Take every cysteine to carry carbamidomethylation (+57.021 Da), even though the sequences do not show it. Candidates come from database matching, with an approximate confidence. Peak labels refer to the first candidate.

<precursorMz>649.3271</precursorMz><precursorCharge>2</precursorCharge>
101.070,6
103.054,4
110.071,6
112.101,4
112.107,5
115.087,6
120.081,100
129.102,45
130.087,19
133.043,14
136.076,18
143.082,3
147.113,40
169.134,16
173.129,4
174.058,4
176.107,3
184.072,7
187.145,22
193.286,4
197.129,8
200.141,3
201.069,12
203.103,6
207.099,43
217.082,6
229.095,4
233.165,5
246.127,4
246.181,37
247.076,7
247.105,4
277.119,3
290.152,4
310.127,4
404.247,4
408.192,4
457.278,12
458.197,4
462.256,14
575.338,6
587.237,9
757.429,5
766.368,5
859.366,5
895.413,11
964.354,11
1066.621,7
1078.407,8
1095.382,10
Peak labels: y1 (147.11); y4 (404.25); y7 (766.37); y8 (895.41); b2 (143.08); b3 (290.15); y1-H2O (129.10); y1-NH3 (130.09); a2 (115.09); immonium F (120.08)
Peptide call: AAFLENTM[+15.9949]GSIK (confident, 99%)
Calculated monoisotopic mass: 1296.6384 Da; Protein: Hemin-binding protein B (hbpB, S5ZS42); Position in protein: 194-205; Neutral mass: 1296.640 Da; Residues whose order the peaks leave open: N6-M8, G9-I11

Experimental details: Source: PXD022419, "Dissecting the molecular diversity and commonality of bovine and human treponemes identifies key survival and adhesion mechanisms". Conditions of this sample: organism: Treponema pedis; material: cell pellet. Proteins were subjected to digestion with trypsin. Note that the instrument was Q Exactive.